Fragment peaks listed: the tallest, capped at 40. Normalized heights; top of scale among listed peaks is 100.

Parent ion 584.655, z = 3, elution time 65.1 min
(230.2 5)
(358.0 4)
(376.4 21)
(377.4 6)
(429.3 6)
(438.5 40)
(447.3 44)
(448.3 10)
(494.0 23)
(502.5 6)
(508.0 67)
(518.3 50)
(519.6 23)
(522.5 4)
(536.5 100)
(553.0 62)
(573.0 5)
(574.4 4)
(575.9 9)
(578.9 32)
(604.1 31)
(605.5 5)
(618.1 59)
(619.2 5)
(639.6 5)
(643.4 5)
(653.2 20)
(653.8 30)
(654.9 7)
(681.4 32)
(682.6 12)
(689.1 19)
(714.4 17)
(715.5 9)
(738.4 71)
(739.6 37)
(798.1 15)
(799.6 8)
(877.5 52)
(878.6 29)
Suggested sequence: (+229.16)-NIEGAYHGYAAK(+229.16) (0.99)
Modifications: a TMT 6/10/11-plex tag on the N-terminus and a TMT 6/10/11-plex tag on K12
Elemental formula: C74[13C]8H124N18[15N]2O22
Monoisotopic mass: 1750.9408 Da
Cleavages seen: 8 of 11
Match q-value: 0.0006
Protein match: alpha-amylase (PAPYR_9647, A0ABQ8U9J2)
Residues: 87-98
Protein's organism: Paratrimastix pyriformis
Precursor neutral mass: 1750.943 Da
Residues whose order the peaks leave open: N1-G4
Marked peaks: 376.4 = y1; 377.4 = y1 M+1; 438.5 = y6 2+; 447.3 = y2; 448.3 = y2 M+1; 508.0 = b7 2+; 518.3 = y3; 519.6 = y7 2+; 536.5 = b8 2+; 578.9 = parent-H2O 3+; 618.1 = b9 2+; 643.4 = b4; 653.8 = b10 2+; 681.4 = y4; 682.6 = y4 M+1; 689.1 = b11 2+; 714.4 = b5; 715.5 = b5 M+1; 738.4 = y5; 877.5 = b6; 878.6 = b6 M+1

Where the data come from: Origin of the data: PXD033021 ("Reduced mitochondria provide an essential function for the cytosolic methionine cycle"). Sample: Paratrimastix pyriformis. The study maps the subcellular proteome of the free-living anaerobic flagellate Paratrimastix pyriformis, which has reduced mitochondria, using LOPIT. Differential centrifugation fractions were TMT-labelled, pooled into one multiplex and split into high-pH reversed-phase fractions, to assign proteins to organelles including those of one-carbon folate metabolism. Sample conditions: material: cells; tmt channels: differential centrifugation subcellular fractions (LOPIT). Peptides were generated by digestion with trypsin. Fragment spectra were generated by CID and measured on Orbitrap Fusion. Fragment m/z values are accurate only to about 0.5.